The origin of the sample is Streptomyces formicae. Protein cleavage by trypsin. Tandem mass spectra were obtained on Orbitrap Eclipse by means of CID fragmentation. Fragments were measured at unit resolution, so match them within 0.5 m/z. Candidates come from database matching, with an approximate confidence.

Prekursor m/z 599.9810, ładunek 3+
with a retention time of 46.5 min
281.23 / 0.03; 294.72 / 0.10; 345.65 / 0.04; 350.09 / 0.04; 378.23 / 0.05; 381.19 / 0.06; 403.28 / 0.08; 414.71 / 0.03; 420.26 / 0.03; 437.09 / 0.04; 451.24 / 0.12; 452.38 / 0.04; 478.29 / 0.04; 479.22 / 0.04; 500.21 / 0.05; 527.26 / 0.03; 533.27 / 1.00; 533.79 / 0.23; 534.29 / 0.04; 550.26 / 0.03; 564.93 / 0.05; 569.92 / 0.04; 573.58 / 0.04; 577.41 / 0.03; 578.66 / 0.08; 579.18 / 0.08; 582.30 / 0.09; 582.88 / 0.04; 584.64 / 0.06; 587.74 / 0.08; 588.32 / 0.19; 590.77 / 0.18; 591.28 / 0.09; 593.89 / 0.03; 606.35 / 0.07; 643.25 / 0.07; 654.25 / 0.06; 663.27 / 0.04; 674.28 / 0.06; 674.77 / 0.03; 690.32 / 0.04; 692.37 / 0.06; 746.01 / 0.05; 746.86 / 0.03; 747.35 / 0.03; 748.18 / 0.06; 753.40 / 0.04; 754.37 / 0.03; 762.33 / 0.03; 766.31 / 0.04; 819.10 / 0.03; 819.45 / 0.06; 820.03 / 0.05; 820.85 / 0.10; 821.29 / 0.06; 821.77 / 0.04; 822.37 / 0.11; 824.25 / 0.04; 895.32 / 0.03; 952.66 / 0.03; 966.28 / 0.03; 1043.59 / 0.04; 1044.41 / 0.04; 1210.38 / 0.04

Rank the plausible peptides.
(tmtpro)-ADDFAQEEHK(tmtpro)
Probability correct: 99%
Other contenders: none found

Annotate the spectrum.
588.32 y2 | 451.24 y1 | 294.72 y2++ | 606.35 b3 | 674.28 b9++ | 654.25 y8++ | 753.40 b4 | 824.25 b5 | 452.38 y1 iso1 | 1210.38 b8